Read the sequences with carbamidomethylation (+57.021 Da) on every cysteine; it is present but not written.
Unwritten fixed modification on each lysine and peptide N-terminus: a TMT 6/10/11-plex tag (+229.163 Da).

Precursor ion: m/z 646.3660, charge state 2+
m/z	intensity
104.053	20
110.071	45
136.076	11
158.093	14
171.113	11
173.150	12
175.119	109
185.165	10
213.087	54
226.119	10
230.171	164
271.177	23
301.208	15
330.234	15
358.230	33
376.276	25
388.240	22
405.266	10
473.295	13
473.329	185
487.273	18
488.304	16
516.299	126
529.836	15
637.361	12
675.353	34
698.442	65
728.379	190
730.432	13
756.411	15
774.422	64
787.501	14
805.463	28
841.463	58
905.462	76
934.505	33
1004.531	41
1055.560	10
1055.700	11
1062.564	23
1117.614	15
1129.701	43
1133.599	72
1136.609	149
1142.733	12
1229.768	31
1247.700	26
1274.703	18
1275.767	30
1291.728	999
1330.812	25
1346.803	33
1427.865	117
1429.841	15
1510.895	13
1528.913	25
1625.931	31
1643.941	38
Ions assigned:
175.12  y1+ +R
805.46  y7+
934.51  y8+ +E
358.23  b1+ +Q
487.27  b2+ +E
675.35  b4+ +ST
774.42  b5+ +V
905.46  b6+ +M
1004.53  b7+ +V
1117.61  b8+ +L
158.09  y1-NH3+
271.18  y2-NH3+
756.41  b5-H2O+
330.23  a1+
637.36  parent-H2O++
1291.73  parent+
104.05  imm. M
230.17  cleaved tag
Potential peptides:
* QESTVMVLR | 99%
PTMs: only the fixed ones
Chemical formula: C52[13C]4H99N14[15N]O17S
Explained intensity: 51%
Backbone bonds with an ion: 7 of 8
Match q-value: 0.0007
Protein match: Poly(U)-binding-splicing factor PUF60 (PUF60, Q9UHX1)
Residues: 459-467
Protein's organism: Homo sapiens
Order taken from the database: S3-T4

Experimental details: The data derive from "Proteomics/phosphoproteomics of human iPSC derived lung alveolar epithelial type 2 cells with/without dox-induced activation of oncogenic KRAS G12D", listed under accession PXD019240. The biological material was derived from Homo sapiens. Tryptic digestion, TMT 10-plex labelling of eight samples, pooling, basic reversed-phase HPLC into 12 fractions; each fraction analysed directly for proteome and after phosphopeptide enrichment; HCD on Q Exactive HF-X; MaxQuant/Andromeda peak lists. The sample: strain: iPSC line with NKX2-1 GFP and SFTPC tdTomato reporters; material: iPSC-derived alveolar epithelial type 2 cells; genotype: doxycycline-inducible KRAS G12D in AAVS1; extract: whole proteome; tmt mix: doxycycline vs vehicle. Digestion enzyme: trypsin. Instrument of acquisition: Q Exactive HF-X. Fragment m/z values are singly charged equivalents where a charge could be assigned, and as recorded otherwise.